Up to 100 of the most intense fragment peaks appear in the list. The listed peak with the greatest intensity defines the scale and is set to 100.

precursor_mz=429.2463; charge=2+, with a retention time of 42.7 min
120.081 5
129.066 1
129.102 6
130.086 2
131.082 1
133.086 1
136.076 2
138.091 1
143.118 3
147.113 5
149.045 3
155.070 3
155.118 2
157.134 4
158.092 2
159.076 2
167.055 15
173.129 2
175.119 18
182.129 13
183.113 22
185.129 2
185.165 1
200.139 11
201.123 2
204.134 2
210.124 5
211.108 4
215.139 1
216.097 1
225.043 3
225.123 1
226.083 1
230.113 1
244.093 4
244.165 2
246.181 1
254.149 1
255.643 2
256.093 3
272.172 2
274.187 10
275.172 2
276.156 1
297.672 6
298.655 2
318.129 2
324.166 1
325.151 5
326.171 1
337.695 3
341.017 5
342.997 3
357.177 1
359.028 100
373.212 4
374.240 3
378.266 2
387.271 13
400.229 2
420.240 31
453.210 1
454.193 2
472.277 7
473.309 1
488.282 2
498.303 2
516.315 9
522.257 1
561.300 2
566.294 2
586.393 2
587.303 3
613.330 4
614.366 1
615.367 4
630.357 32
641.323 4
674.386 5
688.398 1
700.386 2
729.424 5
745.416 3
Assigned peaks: y1+ +R at 175.119, y2+ +V at 274.187, y3+ +L at 387.271, y4+ +E at 516.315, y5+ +N at 630.357, y6+ +V at 729.424, y1-NH3+ at 158.092, y4-H2O+ at 498.303, y5-NH3+ at 613.330, b2-H2O+ at 210.124, b2-NH3+ at 211.108, b3-H2O+ at 324.166, b3-NH3+ at 325.151, b4-H2O+ at 453.210, b4-NH3+ at 454.193, b5-H2O+ at 566.294, a2+ at 200.139, precursor-H2O++ at 420.240, internal-NEL at 357.177
Suggested sequence: QVNELVR
ID confidence: 99%
Modified residues: none
Elemental formula: C36H64N12O12
Calculated monoisotopic mass: 856.4767 Da
Error: +1.6 ppm
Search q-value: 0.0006
Observed mass: 856.478 Da
Residues the ladder does not order: none

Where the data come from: The sample was sourced from Homo sapiens. Experimental condition: strain: LX-2; material: hepatic stellate cell lysate (in vitro labeling); comparison: 20 µM DP-PT probe versus 20 µM DP-PT probe plus 100 µM DP. Peptides were produced with trypsin as the protease. The measurements used Q Exactive as the mass spectrometer and HCD for fragmentation.